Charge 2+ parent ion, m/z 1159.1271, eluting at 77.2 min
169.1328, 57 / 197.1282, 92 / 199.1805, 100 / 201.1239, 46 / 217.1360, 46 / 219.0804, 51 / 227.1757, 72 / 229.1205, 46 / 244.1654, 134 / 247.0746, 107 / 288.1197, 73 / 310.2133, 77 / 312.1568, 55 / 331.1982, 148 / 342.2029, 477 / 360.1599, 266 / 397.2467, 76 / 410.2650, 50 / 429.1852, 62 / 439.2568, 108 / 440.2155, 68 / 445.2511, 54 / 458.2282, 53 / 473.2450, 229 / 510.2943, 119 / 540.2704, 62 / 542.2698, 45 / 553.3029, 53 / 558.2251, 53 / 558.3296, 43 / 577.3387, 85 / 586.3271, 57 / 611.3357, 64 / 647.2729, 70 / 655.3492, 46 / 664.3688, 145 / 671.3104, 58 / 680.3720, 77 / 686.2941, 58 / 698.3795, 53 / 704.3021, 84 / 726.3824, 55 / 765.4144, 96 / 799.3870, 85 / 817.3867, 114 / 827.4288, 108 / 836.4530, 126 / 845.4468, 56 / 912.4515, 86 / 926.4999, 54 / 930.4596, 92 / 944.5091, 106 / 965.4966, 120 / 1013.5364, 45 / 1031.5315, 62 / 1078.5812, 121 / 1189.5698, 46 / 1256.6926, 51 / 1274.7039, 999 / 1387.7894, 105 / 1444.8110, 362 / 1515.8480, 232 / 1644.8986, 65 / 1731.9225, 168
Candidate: LIDMLSEAGLPVIEATSFVSPK
Estimated probability: 99%
Also possible: none
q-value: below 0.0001; Neutral mass: 2316.240 Da
Interpreted peaks:
169.1328, 57 [PV-CO internal] / 197.1282, 92 [PV internal] / 199.1805, 100 [a2] / 201.1239, 46 [LS internal] / 217.1360, 46 [unknown] / 219.0804, 51 [DM-CO internal] / 227.1757, 72 [b2] / 229.1205, 46 [ID internal] / 244.1654, 134 [y2] / 247.0746, 107 [DM internal] / 288.1197, 73 [SEA internal] / 310.2133, 77 [LPV internal] / 312.1568, 55 [unknown] / 331.1982, 148 [y3] / 342.2029, 477 [b3] / 360.1599, 266 [IDM internal] / 397.2467, 76 [unknown] / 410.2650, 50 [unknown] / 429.1852, 62 [unknown] / 439.2568, 108 [PVIE internal] / 440.2155, 68 [unknown] / 445.2511, 54 [a4] / 458.2282, 53 [unknown] / 473.2450, 229 [b4] / 510.2943, 119 [PVIEA internal] / 540.2704, 62 [unknown] / 542.2698, 45 [unknown] / 553.3029, 53 [unknown] / 558.2251, 53 [unknown] / 558.3296, 43 [a5] / 577.3387, 85 [y5] / 586.3271, 57 [b5] / 611.3357, 64 [unknown] / 647.2729, 70 [unknown] / 655.3492, 46 [b6-H2O] / 664.3688, 145 [y6] / 671.3104, 58 [unknown] / 680.3720, 77 [unknown] / 686.2941, 58 [unknown] / 698.3795, 53 [unknown] / 704.3021, 84 [unknown] / 726.3824, 55 [unknown] / 765.4144, 96 [y7] / 799.3870, 85 [unknown] / 817.3867, 114 [unknown] / 827.4288, 108 [unknown] / 836.4530, 126 [y8] / 845.4468, 56 [unknown] / 912.4515, 86 [b9-H2O] / 926.4999, 54 [unknown] / 930.4596, 92 [b9] / 944.5091, 106 [unknown] / 965.4966, 120 [y9] / 1013.5364, 45 [unknown] / 1031.5315, 62 [unknown] / 1078.5812, 121 [y10] / 1189.5698, 46 [unknown] / 1256.6926, 51 [y12-H2O] / 1274.7039, 999 [y12] / 1387.7894, 105 [y13] / 1444.8110, 362 [y14] / 1515.8480, 232 [y15] / 1644.8986, 65 [y16] / 1731.9225, 168 [y17]

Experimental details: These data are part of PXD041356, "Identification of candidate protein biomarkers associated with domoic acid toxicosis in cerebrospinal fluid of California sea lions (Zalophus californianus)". The sample is from Zalophus californianus. Sample conditions: material: cerebrospinal fluid; setting: stranded animals in rehabilitation, collected post-mortem. The peptides result from digestion with trypsin. Instrument for these spectra: Orbitrap Fusion Lumos.